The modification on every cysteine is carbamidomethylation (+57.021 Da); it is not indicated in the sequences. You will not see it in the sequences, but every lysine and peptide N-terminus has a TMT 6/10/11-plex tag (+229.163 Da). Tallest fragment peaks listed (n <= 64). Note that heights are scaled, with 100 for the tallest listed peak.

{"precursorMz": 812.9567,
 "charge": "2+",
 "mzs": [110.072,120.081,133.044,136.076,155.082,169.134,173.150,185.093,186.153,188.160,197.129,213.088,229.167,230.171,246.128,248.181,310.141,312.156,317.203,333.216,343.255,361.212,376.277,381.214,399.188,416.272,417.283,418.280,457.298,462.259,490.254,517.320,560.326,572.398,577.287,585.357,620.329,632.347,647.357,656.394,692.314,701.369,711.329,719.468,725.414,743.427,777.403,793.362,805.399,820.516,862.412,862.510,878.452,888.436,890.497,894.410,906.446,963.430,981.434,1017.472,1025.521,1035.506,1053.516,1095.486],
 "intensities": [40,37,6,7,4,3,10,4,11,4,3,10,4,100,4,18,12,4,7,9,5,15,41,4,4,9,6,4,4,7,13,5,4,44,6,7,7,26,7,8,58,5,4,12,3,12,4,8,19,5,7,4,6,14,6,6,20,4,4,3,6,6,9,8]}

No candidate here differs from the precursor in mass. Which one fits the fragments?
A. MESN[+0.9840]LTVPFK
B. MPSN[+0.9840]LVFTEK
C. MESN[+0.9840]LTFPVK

C, namely MESN[+0.9840]LTFPVK. The b and y ion matches total 9 for A, 2 for B and 11 for C.

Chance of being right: 0.99
Fragment matches: 376.277 y1+ +K, 572.398 y3+ +PV, 719.468 y4+ +F, 820.516 y5+ +T, 361.212 b1+ +M, 490.254 b2+ +E, 577.287 b3+ +S, 692.314 b4+ +N[+0.9840], 805.399 b5+ +L, 906.446 b6+ +T, 1053.516 b7+ +F, 888.436 b6-H2O+, 1035.506 b7-H2O+, 333.216 a1+, 462.259 a2+, 777.403 a5+, 878.452 a6+, 1025.521 a7+, 169.134 int PV-CO, 197.129 int PV, 120.081 imm. F, 230.171 intact tag